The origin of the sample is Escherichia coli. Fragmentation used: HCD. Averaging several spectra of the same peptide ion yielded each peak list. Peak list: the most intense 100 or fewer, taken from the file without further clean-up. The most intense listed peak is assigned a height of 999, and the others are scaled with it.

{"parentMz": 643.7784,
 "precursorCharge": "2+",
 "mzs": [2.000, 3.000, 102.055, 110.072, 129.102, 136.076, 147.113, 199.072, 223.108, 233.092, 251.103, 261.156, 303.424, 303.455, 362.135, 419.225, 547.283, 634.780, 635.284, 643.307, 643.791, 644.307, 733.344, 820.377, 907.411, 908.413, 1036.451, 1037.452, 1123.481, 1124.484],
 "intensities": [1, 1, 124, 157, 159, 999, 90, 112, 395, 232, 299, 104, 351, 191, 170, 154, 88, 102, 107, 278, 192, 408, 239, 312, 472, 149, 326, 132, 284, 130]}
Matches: {"YSESSGEQSANK": "confident, 99%"}
PTMs: none | Chemical formula: C51H79N15O24 | Calculated monoisotopic mass: 1285.5422 Da | Cleavages seen: 9 of 11 | Residues the ladder does not order: G6-E7, S9-A10
Ion assignments: 147.113 is y1 +K, 261.156 is y2 +N, 419.225 is y4 +SA, 547.283 is y5 +Q, 733.344 is y7 +GE, 820.377 is y8 +S, 907.411 is y9 +S, 1036.451 is y10 +E, 1123.481 is y11 +S, 251.103 is b2 +YS, 129.102 is y1-H2O, 233.092 is b2-H2O, 362.135 is b3-H2O, 223.108 is a2, 102.055 is imm(E), 136.076 is imm(Y), 908.413 is y9 isotope, 1037.452 is y10 isotope, 1124.484 is y11 isotope